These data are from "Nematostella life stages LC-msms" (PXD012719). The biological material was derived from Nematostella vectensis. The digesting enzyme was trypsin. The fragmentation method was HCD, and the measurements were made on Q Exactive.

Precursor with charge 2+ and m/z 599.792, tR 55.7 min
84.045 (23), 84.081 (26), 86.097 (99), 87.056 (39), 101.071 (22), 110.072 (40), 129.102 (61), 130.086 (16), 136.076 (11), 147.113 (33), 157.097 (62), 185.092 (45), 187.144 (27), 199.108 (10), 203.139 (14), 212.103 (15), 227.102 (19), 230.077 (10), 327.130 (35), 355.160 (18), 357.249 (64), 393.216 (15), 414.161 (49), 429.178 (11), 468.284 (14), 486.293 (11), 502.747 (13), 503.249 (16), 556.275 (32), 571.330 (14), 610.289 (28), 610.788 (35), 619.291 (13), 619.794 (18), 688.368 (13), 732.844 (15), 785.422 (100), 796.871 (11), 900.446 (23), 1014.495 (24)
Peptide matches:
1) SPNDPAMEPLK (0.99)
Monoisotopic mass: 1197.5700 Da | Intensity explained: 74% | Bond coverage: 8 of 10 | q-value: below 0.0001 | From protein: Talin (NEMVEDRAFT_v1g159935, A7RL15) | Taxon: Nematostella vectensis | Order not shown by the fragments: A6-M7, P9-L10
Interpreted peaks: 147.113 is y1+ | 357.249 is y3+ | 486.293 is y4+ | 688.368 is y6+ | 785.422 is y7+ | 393.216 is y7++ | 900.446 is y8+ | 1014.495 is y9+ | 556.275 is y10++ | 185.092 is b2+ | 414.161 is b4+ | 129.102 is y1-H2O+ | 130.086 is y1-NH3+ | 468.284 is y4-H2O+ | 157.097 is a2+ | 199.108 is int(EP-CO) | 212.103 is int(PN) | 227.102 is int(EP) | 230.077 is int(ND) | 327.130 is int(PND) | 429.178 is int(PAME) | 84.045 is imm. E-H2O | 84.081 is imm. K-NH3 | 86.097 is imm. L/I | 87.056 is imm. N